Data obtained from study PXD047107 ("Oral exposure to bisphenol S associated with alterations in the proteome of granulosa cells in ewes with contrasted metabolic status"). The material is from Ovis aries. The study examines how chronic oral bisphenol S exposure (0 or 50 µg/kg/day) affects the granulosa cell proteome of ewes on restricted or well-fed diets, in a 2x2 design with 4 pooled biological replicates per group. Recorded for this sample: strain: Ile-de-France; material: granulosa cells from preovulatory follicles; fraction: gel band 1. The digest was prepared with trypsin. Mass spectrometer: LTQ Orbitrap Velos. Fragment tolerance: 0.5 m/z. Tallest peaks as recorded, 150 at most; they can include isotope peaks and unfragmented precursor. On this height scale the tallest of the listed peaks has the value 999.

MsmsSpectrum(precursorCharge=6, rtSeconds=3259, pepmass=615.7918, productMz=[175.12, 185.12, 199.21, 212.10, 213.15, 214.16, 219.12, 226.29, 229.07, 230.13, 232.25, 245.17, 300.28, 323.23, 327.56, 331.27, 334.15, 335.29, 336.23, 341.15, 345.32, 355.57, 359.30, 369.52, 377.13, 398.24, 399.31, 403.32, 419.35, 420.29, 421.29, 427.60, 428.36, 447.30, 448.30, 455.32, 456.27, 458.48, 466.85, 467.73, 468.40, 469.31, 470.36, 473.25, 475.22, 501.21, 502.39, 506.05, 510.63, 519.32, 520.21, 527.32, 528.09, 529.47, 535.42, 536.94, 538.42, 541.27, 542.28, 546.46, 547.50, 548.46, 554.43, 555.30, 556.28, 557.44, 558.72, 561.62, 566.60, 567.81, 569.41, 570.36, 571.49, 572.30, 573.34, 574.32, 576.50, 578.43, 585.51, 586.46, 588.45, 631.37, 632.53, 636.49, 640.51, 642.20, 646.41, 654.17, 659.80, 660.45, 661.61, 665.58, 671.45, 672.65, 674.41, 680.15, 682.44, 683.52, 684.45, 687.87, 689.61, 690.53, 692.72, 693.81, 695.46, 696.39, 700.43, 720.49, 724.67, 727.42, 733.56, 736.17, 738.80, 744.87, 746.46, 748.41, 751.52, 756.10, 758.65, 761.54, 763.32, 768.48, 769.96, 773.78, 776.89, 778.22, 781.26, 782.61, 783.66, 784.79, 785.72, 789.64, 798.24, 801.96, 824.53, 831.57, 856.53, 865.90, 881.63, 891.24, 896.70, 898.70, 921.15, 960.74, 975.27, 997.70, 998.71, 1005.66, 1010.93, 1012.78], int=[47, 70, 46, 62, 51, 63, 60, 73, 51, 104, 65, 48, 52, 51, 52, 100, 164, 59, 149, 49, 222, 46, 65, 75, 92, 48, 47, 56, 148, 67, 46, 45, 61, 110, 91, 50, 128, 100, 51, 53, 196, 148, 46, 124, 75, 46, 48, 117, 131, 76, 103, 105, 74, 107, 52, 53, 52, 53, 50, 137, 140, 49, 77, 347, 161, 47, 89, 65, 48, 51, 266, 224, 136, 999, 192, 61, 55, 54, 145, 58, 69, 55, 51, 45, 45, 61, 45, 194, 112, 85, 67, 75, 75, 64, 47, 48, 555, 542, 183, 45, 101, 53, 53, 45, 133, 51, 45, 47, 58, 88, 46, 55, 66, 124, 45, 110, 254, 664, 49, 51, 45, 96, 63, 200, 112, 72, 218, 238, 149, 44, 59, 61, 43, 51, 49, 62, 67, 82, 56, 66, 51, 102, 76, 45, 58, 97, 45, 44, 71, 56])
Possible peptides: {"DNENVVNEYSSHLEKHQLYIHETVNSNIPTK and a calcium ion in place of two protons (+37.947 Da), position not fixed by the fragments": 0.90}
Measured neutral mass: 3688.707 Da
Peak labels: 230.13 -> b2, 331.27 -> a3, 345.32 -> y3, 456.27 -> b4-17, 458.48 -> y4, 473.25 -> b4, 555.30 -> b5-17 or y5-17, 572.30 -> b5 or y5, 671.45 -> b6, 751.52 -> b13(2+)